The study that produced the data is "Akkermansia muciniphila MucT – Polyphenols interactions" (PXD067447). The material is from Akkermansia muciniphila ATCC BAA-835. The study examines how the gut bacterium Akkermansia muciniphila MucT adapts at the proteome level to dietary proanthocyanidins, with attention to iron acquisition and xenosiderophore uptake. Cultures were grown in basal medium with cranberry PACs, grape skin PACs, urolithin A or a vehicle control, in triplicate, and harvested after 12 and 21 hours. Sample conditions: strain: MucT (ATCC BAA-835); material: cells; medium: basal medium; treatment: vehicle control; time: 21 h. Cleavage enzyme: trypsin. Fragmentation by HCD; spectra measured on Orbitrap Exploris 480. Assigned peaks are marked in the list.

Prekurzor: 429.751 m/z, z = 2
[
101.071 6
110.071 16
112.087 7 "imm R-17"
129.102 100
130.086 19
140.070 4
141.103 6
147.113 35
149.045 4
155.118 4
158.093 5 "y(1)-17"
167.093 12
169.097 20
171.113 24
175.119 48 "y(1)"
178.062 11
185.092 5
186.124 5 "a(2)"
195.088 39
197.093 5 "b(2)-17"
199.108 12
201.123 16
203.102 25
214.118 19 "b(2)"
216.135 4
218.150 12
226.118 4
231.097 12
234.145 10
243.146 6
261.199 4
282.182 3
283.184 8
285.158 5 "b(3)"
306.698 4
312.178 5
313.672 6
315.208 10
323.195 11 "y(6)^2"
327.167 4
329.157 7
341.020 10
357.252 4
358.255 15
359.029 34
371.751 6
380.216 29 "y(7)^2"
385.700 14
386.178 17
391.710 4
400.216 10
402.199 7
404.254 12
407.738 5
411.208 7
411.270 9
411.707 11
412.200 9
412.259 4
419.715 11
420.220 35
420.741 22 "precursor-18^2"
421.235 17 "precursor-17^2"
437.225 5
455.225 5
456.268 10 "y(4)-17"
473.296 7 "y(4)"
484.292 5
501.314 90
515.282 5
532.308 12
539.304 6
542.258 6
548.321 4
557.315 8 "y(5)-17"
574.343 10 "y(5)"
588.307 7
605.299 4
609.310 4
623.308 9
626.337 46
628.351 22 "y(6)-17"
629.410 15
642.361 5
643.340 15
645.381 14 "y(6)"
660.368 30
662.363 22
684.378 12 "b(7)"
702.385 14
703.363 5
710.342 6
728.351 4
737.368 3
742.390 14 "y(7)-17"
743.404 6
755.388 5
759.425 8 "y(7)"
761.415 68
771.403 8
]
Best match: VNATAARR
Probability correct: 98%
Also possible: none close
Modifications: none
Elemental formula: C34H63N15O11
Bonds covered: 5 of 7
From protein: Methylmalonyl-CoA mutase (Amuc_1984, B2UNS9)
Location: 432-439
Taxon: Akkermansia muciniphila
Neutral mass: 857.487 Da
Residues the ladder does not order: A5-R7